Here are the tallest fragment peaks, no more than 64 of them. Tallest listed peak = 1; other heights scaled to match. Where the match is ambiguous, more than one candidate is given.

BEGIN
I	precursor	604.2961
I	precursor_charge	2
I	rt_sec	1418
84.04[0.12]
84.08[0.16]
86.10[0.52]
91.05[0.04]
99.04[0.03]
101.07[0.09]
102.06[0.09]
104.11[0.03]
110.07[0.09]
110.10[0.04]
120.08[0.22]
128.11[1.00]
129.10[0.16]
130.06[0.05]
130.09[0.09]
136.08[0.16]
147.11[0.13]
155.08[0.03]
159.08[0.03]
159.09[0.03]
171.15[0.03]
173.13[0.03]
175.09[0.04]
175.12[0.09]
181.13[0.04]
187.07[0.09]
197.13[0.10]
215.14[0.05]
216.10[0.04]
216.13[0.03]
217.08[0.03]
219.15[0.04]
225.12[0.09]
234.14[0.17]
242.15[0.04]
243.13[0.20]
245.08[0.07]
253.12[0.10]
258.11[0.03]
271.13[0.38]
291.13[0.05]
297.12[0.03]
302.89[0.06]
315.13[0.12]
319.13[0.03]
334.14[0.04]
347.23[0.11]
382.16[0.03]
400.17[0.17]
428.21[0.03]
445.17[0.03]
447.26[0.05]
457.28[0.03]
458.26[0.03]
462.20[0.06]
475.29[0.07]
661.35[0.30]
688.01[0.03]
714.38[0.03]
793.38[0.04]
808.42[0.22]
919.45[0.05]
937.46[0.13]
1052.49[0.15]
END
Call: (ac)-LDEFGEQLSK (likely)
Neutral mass: 1206.578 Da
Ion assignments:
84.04 imm E-H2O
84.08 imm K-NH3
86.10 imm L/I
101.07 imm Q
102.06 imm E
120.08 imm F
128.11 a(1)
129.10 y(1)-H2O
130.09 y(1)-NH3
147.11 y(1)
159.08 internal GE-CO
187.07 internal GE
216.13 y(2)-H2O
217.08 internal DE-CO
234.14 y(2)
242.15 internal QL
243.13 a(2)
245.08 internal DE
253.12 b(2)-H2O
258.11 internal EQ
271.13 b(2)
297.12 internal GEQ-H2O
315.13 internal GEQ
334.14 internal EFG
347.23 y(3)
382.16 b(3)-H2O
400.17 b(3)
428.21 internal GEQL
457.28 y(4)-H2O
458.26 y(4)-NH3
462.20 internal FGEQ
475.29 y(4)
661.35 y(6)
808.42 y(7)
919.45 y(8)-H2O
937.46 y(8)
1052.49 y(9)

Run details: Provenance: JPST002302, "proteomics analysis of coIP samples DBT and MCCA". Taxon: Mus musculus. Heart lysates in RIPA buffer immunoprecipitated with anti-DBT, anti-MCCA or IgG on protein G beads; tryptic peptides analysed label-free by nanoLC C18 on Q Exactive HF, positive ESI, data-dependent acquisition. Experimental condition: genotype: wild type; treatment: IgG control pull-down. The peptides result from digestion with trypsin. Fragment ions were generated by HCD.